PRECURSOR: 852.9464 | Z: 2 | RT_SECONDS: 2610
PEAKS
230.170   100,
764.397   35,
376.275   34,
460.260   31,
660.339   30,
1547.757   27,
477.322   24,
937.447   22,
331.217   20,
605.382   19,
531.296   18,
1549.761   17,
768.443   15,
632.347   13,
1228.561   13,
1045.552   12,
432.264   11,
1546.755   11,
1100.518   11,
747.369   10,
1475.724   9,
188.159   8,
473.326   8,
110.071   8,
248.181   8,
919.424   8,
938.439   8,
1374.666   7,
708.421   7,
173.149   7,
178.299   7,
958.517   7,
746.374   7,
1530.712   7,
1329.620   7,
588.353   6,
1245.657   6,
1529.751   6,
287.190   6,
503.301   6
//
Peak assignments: 376.275 (y1 +K[TMT6plex]), 477.322 (y2 +T), 605.382 (y3 +Q), 768.443 (y4 +Y), 958.517 (y5 +W[Trp->Kynurenin]), 1045.552 (y6 +S), 1374.666 (y9 +EAE), 331.217 (b1 +[TMT6plex]-T), 460.260 (b2 +E), 531.296 (b3 +A), 660.339 (b4 +E), 747.369 (b5 +S), 937.447 (b6 +W[Trp->Kynurenin]), 1100.518 (b7 +Y), 1228.561 (b8 +Q), 1329.620 (b9 +T), 588.353 (y3-NH3), 919.424 (b6-H2O), 432.264 (a2), 503.301 (a3), 632.347 (a4), 230.170 (tag ion)
Best candidate: [TMT6plex]-TEAESW[Trp->Kynurenin]YQTK[TMT6plex] (0.90)
PTMs: a TMT 6/10/11-plex tag on the N-terminus, oxidation to kynurenine on W6 and a TMT 6/10/11-plex tag on K10
Formula: C70[13C]8H119N15[15N]2O25
Mass error: +0.6 ppm
Intensity explained: 69%
Precursor neutral mass: 1703.878 Da

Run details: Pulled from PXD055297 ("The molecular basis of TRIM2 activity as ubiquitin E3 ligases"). Species listed for the study: Homo sapiens and Mus musculus. Sample details: method: TMT isobaric labelling, high pH reversed-phase fractionation, nanoLC-MS/MS DDA; fraction: fraction 10. Proteins were subjected to digestion with trypsin. Fragmentation | HCD.